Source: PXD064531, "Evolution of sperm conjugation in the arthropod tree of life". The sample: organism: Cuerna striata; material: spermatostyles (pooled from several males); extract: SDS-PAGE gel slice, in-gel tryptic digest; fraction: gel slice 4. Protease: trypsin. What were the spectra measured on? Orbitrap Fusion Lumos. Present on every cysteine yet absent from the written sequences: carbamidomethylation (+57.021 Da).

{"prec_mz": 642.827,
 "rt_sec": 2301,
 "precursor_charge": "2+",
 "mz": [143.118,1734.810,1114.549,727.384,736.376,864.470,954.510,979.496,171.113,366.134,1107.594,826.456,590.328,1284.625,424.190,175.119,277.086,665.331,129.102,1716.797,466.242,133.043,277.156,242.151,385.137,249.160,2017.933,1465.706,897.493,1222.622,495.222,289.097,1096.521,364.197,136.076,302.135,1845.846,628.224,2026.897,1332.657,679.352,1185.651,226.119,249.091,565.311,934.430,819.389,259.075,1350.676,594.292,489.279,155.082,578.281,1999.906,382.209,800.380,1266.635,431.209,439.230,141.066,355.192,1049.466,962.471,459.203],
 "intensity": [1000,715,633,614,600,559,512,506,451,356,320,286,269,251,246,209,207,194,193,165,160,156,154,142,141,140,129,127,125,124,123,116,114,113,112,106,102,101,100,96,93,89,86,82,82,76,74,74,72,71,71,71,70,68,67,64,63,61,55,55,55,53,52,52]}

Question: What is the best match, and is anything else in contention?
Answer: GLCGAVHTQVSR
Confidence in the match: 99%

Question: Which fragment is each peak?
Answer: imm(C(cam)) (133.043) | a2 (143.118) | b2 (171.113) | y1 (175.119) | internal-CGA (289.097) | y6-18^2+ (355.192) | y6^2+ (364.197) | a5 (431.209) | b5 (459.203) | internal-VHTQ (466.242) | y4 (489.279) | y5 (590.328) | y6 (727.384) | y7 (826.456) | y8 (897.493) | y9 (954.510) | y10-18 (1096.521) | y10 (1114.549)

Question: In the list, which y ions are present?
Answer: y1, y4, y5, y6, y7, y8, y9 and y10.